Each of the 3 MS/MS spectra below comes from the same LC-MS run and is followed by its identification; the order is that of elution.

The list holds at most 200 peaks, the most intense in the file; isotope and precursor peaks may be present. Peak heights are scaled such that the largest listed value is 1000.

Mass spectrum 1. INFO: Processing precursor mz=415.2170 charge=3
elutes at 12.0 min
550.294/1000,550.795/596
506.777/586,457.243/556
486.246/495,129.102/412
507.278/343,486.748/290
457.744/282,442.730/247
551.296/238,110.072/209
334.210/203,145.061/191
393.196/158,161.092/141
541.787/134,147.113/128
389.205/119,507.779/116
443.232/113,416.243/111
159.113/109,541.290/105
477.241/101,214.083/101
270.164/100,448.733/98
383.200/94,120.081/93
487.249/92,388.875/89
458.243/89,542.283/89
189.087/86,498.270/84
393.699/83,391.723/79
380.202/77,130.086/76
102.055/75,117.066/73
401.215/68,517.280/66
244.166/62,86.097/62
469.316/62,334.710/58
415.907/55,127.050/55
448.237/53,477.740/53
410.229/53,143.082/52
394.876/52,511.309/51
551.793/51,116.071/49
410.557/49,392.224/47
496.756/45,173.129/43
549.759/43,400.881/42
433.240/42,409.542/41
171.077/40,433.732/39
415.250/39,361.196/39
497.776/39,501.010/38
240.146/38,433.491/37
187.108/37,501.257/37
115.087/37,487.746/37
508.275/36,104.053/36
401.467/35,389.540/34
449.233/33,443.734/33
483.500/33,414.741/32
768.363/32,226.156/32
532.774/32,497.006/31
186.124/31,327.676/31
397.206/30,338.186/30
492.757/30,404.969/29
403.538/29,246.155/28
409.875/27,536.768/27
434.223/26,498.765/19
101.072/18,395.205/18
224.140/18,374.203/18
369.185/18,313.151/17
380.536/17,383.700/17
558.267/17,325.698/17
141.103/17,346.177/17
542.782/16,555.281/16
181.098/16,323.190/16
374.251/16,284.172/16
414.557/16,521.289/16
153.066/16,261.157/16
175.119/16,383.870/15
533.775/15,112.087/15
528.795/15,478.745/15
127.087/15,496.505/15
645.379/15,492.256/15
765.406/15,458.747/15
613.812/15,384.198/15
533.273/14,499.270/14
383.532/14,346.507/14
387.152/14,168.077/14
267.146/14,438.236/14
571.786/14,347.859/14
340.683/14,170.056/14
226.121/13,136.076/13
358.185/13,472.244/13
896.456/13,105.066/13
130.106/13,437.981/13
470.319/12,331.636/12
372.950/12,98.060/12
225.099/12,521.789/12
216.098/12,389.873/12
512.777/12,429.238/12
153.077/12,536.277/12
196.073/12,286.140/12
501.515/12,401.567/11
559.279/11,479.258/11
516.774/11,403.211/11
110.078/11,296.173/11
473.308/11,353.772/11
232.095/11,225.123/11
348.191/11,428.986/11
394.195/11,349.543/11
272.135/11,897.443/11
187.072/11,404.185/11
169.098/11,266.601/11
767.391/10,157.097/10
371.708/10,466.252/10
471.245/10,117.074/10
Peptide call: [Carbamyl]-TSVMDRHARK
How sure: 99%
Alternatives: n/a
Formula: C49H86N20O16S
Precursor error: +3.2 ppm
Order taken from the database: A8-R9
What each peak is:
immonium M	104.053
immonium H	110.072
immonium R-NH3	112.087
a1+	117.066
y1-H2O+	129.102
y1-NH3+	130.086
y1-H2O+ 13C	130.106
b1+	145.061
y1+	147.113
int(SV-CO)	159.113
int(SV-H2O)	169.098
int(SV)	187.108
b2-H2O+	214.083
b2+	232.095
int(DR)	272.135
b3-H2O+	313.151
y5-NH3++	325.698
y5++	334.210
y5++ 13C	334.710
y8+++	338.186
y3+	374.251
y6++	391.723
y6++ 13C	392.224
parent-NH3+++	409.542
parent-NH3+++ 13C	409.875
y7-H2O++	448.237
y7-NH3++	448.733
y7-NH3++ 13C	449.233
y7++	457.243
y7++ 13C	457.744
y7++ 13C2	458.243
y7++ 13C3	458.747
y8-H2O++	497.776
y8++	506.777
y8++ 13C	507.278
y8++ 13C2	507.779
y4+	511.309
y9-H2O++	541.290
y9++	550.294
y9++ 13C	550.795
y9++ 13C2	551.296
y9++ 13C3	551.793
y6-NH3+	765.406
y7-NH3+	896.456

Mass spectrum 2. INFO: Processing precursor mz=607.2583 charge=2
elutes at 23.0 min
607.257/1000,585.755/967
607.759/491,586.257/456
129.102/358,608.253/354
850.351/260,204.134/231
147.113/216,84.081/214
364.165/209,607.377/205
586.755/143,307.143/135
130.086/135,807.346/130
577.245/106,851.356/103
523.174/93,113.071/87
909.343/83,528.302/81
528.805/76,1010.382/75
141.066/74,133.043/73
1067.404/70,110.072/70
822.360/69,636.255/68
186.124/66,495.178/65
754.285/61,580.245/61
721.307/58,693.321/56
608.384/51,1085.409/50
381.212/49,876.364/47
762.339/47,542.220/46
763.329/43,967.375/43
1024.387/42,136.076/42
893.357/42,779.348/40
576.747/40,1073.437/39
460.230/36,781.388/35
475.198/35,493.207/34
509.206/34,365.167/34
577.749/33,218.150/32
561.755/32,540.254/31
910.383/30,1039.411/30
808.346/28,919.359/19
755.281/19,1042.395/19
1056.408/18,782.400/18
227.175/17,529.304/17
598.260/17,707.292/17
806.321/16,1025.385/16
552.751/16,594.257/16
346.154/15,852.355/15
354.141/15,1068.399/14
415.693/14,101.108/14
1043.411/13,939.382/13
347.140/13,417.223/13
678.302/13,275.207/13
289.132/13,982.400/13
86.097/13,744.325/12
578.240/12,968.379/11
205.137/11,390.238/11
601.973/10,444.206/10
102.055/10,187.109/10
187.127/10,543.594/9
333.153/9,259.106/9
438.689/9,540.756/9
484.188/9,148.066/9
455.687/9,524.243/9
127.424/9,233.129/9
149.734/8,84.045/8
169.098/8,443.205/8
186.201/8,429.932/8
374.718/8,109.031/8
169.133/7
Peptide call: [Carbamyl]-PYRC[Carbamidomethyl]TEC[Carbamidomethyl]GK
How sure: 99%
Alternatives: n/a
Formula: C48H76N16O17S2
Precursor error: +0.4 ppm
Order taken from the database: none
What each peak is:
immonium E-H2O	84.045
immonium K-NH3	84.081
immonium K	101.108
immonium E	102.055
a1+	113.071
y1-H2O+	129.102
y1-NH3+	130.086
immonium C(cam)	133.043
immonium Y	136.076
b1+	141.066
y1+	147.113
y2-H2O+	186.124
y2-NH3+	187.109
y2-H2O+ 13C	187.127
y2+	204.134
y2+ 13C	205.137
y3-H2O+	346.154
y3-NH3+	347.140
y3+	364.165
y3+ 13C	365.167
b3-NH3+	443.205
b3+	460.230
y4-H2O+	475.198
y4+	493.207
y5+	594.257
parent++	607.257
parent++ 13C	607.759
b5+	721.307
y6+	754.285
a6+	822.360
b6+	850.351
b6+ 13C	851.356
b6+ 13C2	852.355
y7-NH3+	893.357
y7+	910.383
b7+	1010.382
a8+	1039.411
b8+	1067.404
b8+ 13C	1068.399

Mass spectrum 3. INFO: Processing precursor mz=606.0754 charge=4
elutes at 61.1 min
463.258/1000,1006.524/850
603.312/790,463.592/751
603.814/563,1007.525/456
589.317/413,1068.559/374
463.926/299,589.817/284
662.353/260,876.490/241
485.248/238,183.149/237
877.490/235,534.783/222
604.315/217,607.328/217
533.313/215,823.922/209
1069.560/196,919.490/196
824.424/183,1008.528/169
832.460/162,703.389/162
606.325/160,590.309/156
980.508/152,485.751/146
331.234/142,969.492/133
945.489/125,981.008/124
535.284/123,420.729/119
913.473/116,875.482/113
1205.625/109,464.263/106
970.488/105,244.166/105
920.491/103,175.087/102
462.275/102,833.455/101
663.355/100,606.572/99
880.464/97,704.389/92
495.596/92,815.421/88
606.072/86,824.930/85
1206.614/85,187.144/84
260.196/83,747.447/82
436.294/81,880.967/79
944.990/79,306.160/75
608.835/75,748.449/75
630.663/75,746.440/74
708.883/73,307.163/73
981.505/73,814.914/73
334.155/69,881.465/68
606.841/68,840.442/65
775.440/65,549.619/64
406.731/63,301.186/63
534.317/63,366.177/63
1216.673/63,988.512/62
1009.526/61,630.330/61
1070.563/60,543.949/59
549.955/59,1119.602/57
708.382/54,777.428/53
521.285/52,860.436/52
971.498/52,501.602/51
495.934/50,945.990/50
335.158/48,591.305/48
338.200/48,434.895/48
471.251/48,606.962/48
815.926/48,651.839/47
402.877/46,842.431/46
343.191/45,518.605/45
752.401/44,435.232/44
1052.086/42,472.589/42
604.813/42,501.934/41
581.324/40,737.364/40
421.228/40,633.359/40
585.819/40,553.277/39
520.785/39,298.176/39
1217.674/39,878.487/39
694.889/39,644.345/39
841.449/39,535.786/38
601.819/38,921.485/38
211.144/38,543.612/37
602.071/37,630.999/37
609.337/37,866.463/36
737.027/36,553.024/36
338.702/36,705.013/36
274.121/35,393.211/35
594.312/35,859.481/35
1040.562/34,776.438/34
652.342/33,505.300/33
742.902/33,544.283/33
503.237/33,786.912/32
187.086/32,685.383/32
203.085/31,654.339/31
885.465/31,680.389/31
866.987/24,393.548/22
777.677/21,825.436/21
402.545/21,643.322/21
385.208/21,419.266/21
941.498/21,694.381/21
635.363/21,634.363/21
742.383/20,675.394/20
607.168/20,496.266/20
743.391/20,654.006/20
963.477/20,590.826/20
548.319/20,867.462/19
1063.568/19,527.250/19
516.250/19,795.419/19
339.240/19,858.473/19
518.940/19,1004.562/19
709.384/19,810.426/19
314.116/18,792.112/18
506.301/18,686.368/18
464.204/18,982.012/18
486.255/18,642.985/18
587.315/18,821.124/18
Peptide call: SFRQALHEVHPISSGLEAMALK
How sure: 99%
Alternatives: n/a
Formula: C107H173N31O31S
Precursor error: +3.7 ppm
Order taken from the database: S1-A5, L21-K22
What each peak is:
int(PI-CO)	183.149
int(AM)	203.085
int(PI)	211.144
y2+	260.196
int(AMA)	274.121
int(PIS)	298.176
y3+	331.234
b6-H2O++	343.191
int(HEV)	366.177
int(PISS)	385.208
b10+++	402.545
b7++	420.729
b7++ 13C	421.228
b11+++	434.895
int(HPIS)	435.232
y4+	462.275
b12+++	472.589
b8++	485.248
b8++ 13C	485.751
b8++ 13C2	486.255
b13+++	501.602
b13+++ 13C	501.934
int(HEVH)	503.237
y5+	533.313
y5+ 13C	534.317
b9++	534.783
b9++ 13C	535.284
b9++ 13C2	535.786
b15+++	549.619
b15+++ 13C	549.955
b16+++	587.315
b5+	590.309
b10-H2O++	594.312
parent-NH3++++	601.819
parent-NH3++++ 13C	602.071
b10++	603.312
b10++ 13C	603.814
b10++ 13C2	604.315
b10++ 13C3	604.813
parent++++	606.072
parent++++ 13C	606.325
parent++++ 13C2	606.572
y12++	608.835
y12++ 13C	609.337
b17+++	630.330
b17+++ 13C	630.663
b17+++ 13C2	630.999
y6-H2O+	644.345
b11++	651.839
b11++ 13C	652.342
b18+++	654.006
b18+++ 13C	654.339
y6+	662.353
y6+ 13C	663.355
a6+	675.394
b6-H2O+	685.383
b6-NH3+	686.368
b6+	703.389
b6+ 13C	704.389
b12++	708.382
b12++ 13C	708.883
b12++ 13C2	709.384
y7+	775.440
y7+ 13C	776.438
b14++	795.419
b15-H2O++	814.914
b15-H2O++ 13C	815.421
b15-H2O++ 13C2	815.926
b15++	823.922
b15++ 13C	824.424
b15++ 13C2	824.930
b15++ 13C3	825.436
y8+	832.460
b7+	840.442
b7+ 13C	841.449
b16++	880.464
b16++ 13C	880.967
b16++ 13C2	881.465
y9+	919.490
y9+ 13C	920.491
a8+	941.498
b17++	944.990
b17++ 13C	945.489
b17++ 13C2	945.990
b8+	969.492
b8+ 13C	970.488
b8+ 13C2	971.498
b18++	980.508
b18++ 13C	981.008
b18++ 13C2	981.505
b18++ 13C3	982.012
y10-H2O+	988.512
y10+	1006.524
y10+ 13C	1007.525
y10+ 13C2	1008.528
y10+ 13C3	1009.526
a9+	1040.562
b9+	1068.559
b9+ 13C	1069.560
b9+ 13C2	1070.563
y11+	1119.602
b10+	1205.625
y12+	1216.673
y12+ 13C	1217.674

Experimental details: The sample derives from Homo sapiens. Sample conditions: strain: U2OS; treatment: untreated; time: 0 h; extract: His10-SUMO-2 conjugate purification (denaturing). Digestion was done with trypsin. Fragmentation by HCD.